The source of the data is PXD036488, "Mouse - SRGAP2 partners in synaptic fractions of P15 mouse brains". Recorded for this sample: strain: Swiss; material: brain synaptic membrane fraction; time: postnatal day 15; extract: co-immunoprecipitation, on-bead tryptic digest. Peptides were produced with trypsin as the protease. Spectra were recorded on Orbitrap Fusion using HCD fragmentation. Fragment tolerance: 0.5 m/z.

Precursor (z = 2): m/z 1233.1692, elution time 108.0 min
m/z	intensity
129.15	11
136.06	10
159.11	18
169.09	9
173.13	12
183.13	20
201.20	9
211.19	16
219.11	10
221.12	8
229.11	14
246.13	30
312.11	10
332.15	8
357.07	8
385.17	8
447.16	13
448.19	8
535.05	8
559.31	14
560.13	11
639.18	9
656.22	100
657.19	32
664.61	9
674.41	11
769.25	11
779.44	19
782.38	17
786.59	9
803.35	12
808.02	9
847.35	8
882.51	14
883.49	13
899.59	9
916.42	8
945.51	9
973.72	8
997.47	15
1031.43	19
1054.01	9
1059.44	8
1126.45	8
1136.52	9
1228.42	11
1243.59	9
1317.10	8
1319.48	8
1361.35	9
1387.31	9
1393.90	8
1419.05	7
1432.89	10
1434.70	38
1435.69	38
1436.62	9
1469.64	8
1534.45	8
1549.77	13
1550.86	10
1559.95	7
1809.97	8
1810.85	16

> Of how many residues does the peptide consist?
Residues: 22.

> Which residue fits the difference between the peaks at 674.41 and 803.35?
Between the peaks lies a gap of 128.94, matching glutamate (E), for which the residue mass is 129.04.

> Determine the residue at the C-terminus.
R, arginine.

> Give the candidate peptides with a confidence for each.
FAVELNELDPVLKDLLPPTDAR
Match confidence: high, 99%

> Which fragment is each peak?
656.22: y6, 1434.70: y13, 1435.69: y13 iso1, 657.19: y6 iso1, 246.13: y2, 1031.43: b9, 997.47: y9, 559.31: y5, 882.51: y8, 229.11: y2-17, 447.16: b4, 1549.77: y14, 803.35: b7, 769.25: y7, 674.41: b6, 219.11: b2, 1550.86: y14 iso1, 201.20: b2-18, 639.18: y6-17, 916.42: b8, 1319.48: y12-18, 1809.97: b16

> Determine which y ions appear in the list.
y2, y5, y6, y7, y8, y9, y13 and y14.